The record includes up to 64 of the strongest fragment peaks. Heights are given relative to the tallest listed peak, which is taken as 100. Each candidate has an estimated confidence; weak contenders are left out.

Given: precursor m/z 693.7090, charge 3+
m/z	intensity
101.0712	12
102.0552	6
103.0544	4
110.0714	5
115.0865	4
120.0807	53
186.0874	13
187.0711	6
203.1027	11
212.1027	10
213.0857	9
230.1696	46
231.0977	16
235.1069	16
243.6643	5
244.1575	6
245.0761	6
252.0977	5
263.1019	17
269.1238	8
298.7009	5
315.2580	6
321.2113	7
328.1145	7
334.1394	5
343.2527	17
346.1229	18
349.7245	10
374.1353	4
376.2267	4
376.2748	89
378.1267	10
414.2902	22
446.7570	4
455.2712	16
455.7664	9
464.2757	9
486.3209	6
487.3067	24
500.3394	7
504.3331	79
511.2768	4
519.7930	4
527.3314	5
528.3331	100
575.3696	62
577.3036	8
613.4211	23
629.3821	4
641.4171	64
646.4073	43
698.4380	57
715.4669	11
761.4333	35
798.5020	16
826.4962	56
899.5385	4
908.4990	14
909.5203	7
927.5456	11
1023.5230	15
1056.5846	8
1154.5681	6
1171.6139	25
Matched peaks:
- y1, 376.2748
- y2, 504.3331
- y3, 575.3696
- y4, 646.4073
- y5, 761.4333
- y6, 908.4990
- y7, 1023.5230
- b1, 343.2527
- b2, 414.2902
- b3, 528.3331
- b4, 641.4171
- b5, 698.4380
- b6, 826.4962
- b7, 927.5456
- b8, 1056.5846
- b9, 1171.6139
- y2-H2O, 486.3209
- y2-NH3, 487.3067
- y2-NH3^2, 244.1575
- y4-NH3, 629.3821
- a1, 315.2580
- a3, 500.3394
- a4, 613.4211
- a6, 798.5020
- internal-AN, 186.0874
- internal-DA, 187.0711
- internal-TE-CO, 203.1027
- internal-TE-H2O, 213.0857
- internal-TE, 231.0977
- internal-DF-CO, 235.1069
- internal-ED, 245.0761
- internal-DF, 263.1019
- internal-TED-H2O, 328.1145
- internal-FDA, 334.1394
- internal-TED, 346.1229
- internal-DFD, 378.1267
- immonium Q, 101.0712
- immonium E, 102.0552
- immonium F, 120.0807
- tag ion, 230.1696
Candidates:
1. (tmt)-LANIGQTEDFDAAQK(tmt) (prob. 99%)
Modified residues: a TMT 6/10/11-plex tag on the N-terminus and a TMT 6/10/11-plex tag on K15
Molecular formula: C85[13C]8H149N21[15N]2O30
Precursor error: +0.1 ppm
Intensity explained: 87%
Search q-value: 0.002
Source protein: Argininosuccinate synthase (ASS1, Q5ZJ23)
Protein's organism: Gallus gallus
Measured neutral mass: 2078.105 Da

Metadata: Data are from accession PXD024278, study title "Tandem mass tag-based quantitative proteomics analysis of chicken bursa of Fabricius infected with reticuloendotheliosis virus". The sample was sourced from Gallus gallus. Sample conditions: strain: specific-pathogen-free chicken; material: bursa of Fabricius; fraction: 8. For digestion, trypsin was used. Peptides were fragmented with HCD and the spectra were recorded on Q Exactive Plus.